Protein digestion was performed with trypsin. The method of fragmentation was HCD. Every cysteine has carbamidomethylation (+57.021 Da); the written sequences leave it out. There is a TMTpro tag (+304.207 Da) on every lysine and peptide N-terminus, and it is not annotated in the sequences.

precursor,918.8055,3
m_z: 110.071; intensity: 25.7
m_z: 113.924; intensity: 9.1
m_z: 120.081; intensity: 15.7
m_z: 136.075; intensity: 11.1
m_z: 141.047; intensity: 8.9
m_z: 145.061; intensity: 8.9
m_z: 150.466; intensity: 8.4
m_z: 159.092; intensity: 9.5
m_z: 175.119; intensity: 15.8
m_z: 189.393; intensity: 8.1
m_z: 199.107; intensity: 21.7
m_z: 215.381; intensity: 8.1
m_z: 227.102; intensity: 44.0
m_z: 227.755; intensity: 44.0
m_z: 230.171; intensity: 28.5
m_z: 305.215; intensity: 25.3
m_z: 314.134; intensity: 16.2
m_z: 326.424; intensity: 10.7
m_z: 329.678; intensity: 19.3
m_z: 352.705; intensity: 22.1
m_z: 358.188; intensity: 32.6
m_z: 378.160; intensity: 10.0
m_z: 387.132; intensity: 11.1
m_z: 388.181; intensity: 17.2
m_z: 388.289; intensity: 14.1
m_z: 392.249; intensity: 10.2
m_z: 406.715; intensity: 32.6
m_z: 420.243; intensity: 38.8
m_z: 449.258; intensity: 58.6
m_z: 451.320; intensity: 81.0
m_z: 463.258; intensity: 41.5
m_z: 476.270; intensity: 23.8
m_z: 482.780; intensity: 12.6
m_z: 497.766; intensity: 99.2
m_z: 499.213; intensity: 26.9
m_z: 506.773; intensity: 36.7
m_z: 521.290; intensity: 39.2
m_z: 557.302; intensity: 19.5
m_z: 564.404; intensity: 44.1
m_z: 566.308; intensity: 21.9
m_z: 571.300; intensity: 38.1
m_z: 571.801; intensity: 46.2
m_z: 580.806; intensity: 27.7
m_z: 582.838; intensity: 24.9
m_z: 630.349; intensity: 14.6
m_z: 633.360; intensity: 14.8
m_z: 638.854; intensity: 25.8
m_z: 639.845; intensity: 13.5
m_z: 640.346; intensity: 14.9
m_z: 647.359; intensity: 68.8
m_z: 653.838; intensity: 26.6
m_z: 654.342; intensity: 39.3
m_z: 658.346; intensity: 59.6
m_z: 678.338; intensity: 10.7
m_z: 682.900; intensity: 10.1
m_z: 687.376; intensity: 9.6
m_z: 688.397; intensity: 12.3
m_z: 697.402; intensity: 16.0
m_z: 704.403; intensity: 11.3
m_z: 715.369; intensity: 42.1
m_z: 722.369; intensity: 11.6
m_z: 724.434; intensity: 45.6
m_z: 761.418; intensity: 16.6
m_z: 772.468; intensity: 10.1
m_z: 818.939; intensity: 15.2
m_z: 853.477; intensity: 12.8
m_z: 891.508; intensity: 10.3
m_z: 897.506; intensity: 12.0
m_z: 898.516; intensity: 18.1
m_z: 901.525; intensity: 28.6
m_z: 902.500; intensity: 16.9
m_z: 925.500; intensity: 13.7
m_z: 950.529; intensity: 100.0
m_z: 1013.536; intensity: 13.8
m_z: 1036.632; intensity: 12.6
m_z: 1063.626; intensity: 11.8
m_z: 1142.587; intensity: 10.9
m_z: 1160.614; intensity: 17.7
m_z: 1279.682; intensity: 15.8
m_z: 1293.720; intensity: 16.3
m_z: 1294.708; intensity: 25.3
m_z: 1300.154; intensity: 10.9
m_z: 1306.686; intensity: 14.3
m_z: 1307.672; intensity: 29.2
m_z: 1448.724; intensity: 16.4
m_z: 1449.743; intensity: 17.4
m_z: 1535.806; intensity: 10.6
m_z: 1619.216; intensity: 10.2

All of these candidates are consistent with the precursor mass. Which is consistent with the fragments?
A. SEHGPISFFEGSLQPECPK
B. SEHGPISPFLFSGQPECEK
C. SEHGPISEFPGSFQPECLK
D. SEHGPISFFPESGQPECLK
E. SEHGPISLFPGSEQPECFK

D; SEHGPISFFPESGQPECLK. b and y ions that find a matching peak: 14 for A, 11 for B, 16 for C, 18 for D and 11 for E.

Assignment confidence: 99%
Explained peaks:
451.32 y1
564.40 y2
724.43 y3
853.48 y4
950.53 y5
1448.72 y10
392.25 b1
521.29 b2
658.35 b3
329.68 b3^2
715.37 b4
358.19 b4^2
406.72 b5^2
925.50 b6
463.26 b6^2
506.77 b7^2
1306.69 b9
653.84 b9^2
497.77 b7-18^2
571.30 b8-18^2
630.35 a3
687.38 a4
897.51 a6
145.06 internal-SG
199.11 internal-PE-28
227.10 internal-PE
314.13 internal-PES
387.13 internal-PEC
499.21 internal-PESGQ
110.07 immonium H
120.08 immonium F
305.22 tag ion
571.80 b8-18^2 isotope
654.34 b9^2 isotope